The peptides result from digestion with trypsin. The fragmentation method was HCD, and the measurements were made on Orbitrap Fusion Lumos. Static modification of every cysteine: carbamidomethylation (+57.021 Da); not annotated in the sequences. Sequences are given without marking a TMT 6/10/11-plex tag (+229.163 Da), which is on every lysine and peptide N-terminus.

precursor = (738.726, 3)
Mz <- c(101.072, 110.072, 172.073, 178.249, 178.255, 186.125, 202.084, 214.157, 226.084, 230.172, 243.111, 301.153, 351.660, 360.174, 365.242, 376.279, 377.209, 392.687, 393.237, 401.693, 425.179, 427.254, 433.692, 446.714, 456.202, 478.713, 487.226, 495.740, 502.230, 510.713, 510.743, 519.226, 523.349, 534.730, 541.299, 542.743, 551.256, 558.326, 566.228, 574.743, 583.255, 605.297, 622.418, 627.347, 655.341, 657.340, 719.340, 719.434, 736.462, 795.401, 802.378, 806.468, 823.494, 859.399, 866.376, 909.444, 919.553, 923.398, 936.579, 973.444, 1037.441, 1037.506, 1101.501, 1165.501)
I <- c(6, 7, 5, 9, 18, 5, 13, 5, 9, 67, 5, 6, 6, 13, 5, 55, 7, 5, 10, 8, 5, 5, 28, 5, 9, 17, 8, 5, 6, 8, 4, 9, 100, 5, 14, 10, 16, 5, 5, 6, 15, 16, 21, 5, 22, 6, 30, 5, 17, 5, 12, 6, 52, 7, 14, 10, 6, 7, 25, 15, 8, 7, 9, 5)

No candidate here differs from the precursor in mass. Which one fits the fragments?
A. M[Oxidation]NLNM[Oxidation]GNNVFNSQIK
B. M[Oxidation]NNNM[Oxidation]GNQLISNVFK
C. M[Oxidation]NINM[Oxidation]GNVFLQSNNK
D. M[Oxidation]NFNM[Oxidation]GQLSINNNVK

M[Oxidation]NNNM[Oxidation]GNQLISNVFK, option B.

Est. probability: 0.99
Labelled peaks:
ion	m/z
Q immonium	101.072
int(GN)	172.073
int(SN)	202.084
cleaved tag	230.172
int(NQ)	243.111
int(SNV)	301.153
y1	376.279
b1	377.209
b2-CH4SO	427.254
y2	523.349
b3-CH4SO	541.299
b3	605.297
y3	622.418
b4-CH4SO	655.341
b4	719.340
y4-NH3	719.434
y4	736.462
b5-CH4SO	802.378
y5-NH3	806.468
y5	823.494
b6-CH4SO	859.399
b5	866.376
y6-NH3	919.553
b6	923.398
y6	936.579
b7-CH4SO	973.444
b7	1037.441
b8-CH4SO	1101.501
b8	1165.501